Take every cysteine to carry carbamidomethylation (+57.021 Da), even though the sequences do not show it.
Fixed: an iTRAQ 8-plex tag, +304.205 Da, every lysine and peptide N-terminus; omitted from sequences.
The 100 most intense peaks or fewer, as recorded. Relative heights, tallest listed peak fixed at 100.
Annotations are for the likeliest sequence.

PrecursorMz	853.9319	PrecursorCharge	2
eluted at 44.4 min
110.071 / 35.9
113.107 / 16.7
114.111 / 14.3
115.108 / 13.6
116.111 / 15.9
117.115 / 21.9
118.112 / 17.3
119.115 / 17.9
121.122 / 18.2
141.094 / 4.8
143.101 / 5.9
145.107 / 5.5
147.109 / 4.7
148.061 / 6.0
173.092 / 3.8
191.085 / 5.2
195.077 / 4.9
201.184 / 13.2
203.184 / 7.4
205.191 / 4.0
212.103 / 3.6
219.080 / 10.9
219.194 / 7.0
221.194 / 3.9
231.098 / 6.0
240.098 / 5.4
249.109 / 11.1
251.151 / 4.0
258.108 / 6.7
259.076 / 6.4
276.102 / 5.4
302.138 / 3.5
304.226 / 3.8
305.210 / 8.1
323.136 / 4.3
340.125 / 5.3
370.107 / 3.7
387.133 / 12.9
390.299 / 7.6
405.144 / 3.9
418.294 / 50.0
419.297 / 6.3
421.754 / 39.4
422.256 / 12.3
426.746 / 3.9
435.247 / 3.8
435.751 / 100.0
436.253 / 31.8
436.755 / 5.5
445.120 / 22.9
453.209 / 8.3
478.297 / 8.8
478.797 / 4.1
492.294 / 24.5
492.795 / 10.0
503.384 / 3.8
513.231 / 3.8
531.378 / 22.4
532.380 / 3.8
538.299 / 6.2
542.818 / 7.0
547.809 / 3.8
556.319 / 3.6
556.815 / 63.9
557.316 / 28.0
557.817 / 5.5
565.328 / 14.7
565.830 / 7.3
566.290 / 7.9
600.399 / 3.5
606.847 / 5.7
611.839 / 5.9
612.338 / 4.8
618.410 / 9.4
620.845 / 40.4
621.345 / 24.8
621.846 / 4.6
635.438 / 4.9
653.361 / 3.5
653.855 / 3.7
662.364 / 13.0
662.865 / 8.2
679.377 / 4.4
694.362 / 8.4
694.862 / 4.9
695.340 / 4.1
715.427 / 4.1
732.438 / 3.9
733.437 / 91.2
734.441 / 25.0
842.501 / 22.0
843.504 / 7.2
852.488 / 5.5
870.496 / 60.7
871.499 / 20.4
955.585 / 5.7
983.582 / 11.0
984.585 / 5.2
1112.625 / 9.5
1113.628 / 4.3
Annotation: 148.061 is y1+ | 249.109 is y2+ | 418.294 is b1+ | 531.378 is b2+ | 618.410 is b3+ | 733.437 is b4+ | 870.496 is b5+ | 983.582 is b6+ | 492.294 is b6++ | 1112.625 is b7+ | 556.815 is b7++ | 620.845 is b8++ | 694.362 is b9++ | 231.098 is y2-H2O+ | 302.138 is y3-H2O+ | 600.399 is b3-H2O+ | 715.427 is b4-H2O+ | 547.809 is b7-H2O++ | 611.839 is b8-H2O++ | 390.299 is a1+ | 503.384 is a2+ | 842.501 is a5+ | 955.585 is a6+ | 173.092 is internal AT | 191.085 is internal M[Oxidation]A-CO | 219.080 is internal M[Oxidation]A | 240.098 is internal EQ-H2O | 251.151 is internal HI | 258.108 is internal EQ | 276.102 is internal QM[Oxidation] | 340.125 is internal SDH | 387.133 is internal EQM[Oxidation]-H2O | 405.144 is internal EQM[Oxidation] | 453.209 is internal LSDH | 110.071 is H immonium | 305.210 is intact tag | 113.107 is reporter ion | 114.111 is reporter ion | 115.108 is reporter ion | 116.111 is reporter ion | 117.115 is reporter ion | 118.112 is reporter ion | 119.115 is reporter ion | 121.122 is reporter ion | 419.297 is b1+ 13C | 492.795 is b6++ 13C | 532.380 is b2+ 13C | 557.316 is b7++ 13C | 557.817 is b7++ 13C2 | 612.338 is b8-H2O++ 13C | 621.345 is b8++ 13C | 621.846 is b8++ 13C2 | 694.862 is b9++ 13C | 734.441 is b4+ 13C | 843.504 is a5+ 13C | 871.499 is b5+ 13C | 984.585 is b6+ 13C | 1113.628 is b7+ 13C
Potential peptides:
- LLSDHIEQM[Oxidation]ATE, secure, 99%
Theoretical neutral mass: 1705.8500 Da; Explained intensity: 68%; Protein: SBF1/SBF2 domain-containing protein (6430548M08Rikl, A6IZL7); Residues: 396-407; Observed mass: 1705.849 Da; Stretches of unproven order: none

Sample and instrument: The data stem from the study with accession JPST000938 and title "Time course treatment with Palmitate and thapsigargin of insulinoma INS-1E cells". Taxonomy: Rattus rattus. Sample conditions: material: INS-1E insulinoma cells; strain: INS-1E. Proteolysis: trypsin. Fragmentation was carried out by HCD, with LTQ Orbitrap Velos as the instrument.